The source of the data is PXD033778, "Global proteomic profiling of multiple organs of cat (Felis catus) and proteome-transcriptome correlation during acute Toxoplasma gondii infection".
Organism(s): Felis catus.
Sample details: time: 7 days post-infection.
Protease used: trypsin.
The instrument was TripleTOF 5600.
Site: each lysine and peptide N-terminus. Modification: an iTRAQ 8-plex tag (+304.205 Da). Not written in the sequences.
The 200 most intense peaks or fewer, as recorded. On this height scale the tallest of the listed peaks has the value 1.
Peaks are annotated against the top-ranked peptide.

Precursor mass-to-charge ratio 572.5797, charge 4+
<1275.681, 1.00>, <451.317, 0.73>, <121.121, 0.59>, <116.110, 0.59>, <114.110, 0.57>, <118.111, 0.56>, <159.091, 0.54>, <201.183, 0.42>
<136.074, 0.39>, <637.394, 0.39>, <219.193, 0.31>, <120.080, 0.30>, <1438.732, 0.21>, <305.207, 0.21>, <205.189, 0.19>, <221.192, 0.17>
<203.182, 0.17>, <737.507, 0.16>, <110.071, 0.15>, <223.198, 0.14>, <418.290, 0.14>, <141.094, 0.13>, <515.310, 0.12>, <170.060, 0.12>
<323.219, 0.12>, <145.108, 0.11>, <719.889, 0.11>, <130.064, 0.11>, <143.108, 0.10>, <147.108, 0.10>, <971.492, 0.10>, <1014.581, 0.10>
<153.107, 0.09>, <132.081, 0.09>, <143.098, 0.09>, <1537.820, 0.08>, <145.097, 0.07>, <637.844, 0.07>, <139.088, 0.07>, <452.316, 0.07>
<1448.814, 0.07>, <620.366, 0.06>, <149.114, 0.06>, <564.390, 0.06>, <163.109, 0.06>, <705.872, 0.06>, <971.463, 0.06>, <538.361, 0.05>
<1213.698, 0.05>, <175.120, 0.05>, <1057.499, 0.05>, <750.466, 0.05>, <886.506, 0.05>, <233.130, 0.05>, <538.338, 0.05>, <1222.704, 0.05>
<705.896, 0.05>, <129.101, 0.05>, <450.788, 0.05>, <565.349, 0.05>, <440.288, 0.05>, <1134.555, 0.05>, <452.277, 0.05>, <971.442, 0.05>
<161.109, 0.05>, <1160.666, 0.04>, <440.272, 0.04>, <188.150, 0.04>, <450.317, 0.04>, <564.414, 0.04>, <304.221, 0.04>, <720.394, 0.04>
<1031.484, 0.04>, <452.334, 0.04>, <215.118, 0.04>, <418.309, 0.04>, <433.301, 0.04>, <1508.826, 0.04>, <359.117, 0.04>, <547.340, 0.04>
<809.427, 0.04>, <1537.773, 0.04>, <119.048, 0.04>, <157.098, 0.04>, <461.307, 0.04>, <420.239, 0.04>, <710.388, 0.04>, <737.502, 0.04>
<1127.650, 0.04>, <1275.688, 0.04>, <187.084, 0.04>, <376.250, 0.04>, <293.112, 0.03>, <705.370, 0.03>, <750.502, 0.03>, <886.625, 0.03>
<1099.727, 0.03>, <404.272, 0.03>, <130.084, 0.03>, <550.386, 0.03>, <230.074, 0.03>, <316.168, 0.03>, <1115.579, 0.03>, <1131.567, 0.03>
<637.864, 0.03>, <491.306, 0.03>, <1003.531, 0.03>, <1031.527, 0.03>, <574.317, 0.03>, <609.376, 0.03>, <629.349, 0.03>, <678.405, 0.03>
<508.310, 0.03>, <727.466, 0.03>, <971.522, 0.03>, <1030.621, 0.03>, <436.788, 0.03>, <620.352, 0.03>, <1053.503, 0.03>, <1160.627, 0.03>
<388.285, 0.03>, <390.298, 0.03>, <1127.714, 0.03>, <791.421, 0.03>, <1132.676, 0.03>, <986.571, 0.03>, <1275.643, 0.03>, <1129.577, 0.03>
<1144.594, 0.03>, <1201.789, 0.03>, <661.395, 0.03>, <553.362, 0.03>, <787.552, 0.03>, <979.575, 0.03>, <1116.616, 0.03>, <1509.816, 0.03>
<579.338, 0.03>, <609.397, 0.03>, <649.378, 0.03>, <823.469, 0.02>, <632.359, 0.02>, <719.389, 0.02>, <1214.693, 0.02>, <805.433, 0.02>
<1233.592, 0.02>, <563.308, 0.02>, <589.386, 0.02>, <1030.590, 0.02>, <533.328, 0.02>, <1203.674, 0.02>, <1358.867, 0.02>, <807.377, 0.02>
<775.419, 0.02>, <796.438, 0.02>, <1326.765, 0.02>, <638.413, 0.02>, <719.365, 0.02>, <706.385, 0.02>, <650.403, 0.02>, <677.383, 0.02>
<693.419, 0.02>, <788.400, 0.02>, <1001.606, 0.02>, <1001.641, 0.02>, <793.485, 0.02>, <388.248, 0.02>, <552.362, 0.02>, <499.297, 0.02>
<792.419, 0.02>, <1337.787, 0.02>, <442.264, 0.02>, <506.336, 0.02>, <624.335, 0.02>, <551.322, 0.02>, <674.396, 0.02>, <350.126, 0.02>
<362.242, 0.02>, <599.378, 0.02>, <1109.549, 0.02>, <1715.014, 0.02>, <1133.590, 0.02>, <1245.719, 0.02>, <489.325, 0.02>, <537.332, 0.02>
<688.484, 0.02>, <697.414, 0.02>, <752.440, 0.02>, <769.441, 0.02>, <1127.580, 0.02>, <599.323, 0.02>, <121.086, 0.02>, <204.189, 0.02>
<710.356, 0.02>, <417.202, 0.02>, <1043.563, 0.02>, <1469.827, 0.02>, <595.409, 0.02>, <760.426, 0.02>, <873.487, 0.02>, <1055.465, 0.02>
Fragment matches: y1 at 451.317; y2 at 637.394; y3 at 750.466; y6 at 1127.650; b1 at 737.507; b2 2+ at 450.788; b3 2+ at 515.310; b4 at 1160.666; b5 at 1275.688; b6 at 1438.732; b6 2+ at 719.889; b7 at 1537.820; y2-NH3 at 620.366; b5-H2O 2+ at 629.349; a3 at 1001.606; a7 at 1509.816; Imm-Y at 136.074; Imm-W at 159.091; tag reporter at 114.110; tag reporter at 116.110; tag reporter at 118.111; tag reporter at 121.121; b6 2+ M+1 at 720.394
Likeliest peptide: KYEMDYVIWK
Match probability: 0.99
Formula: C87[13C]21H167N22[15N]3O26S
Monoisotopic mass: 2286.2850 Da
Bonds covered: 9 of 9
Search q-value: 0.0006
Protein: Nuclear pore complex protein (NUP107, A0ABI7WW22)
Position in protein: 794-803
Organism: Felis catus
Order taken from the database: none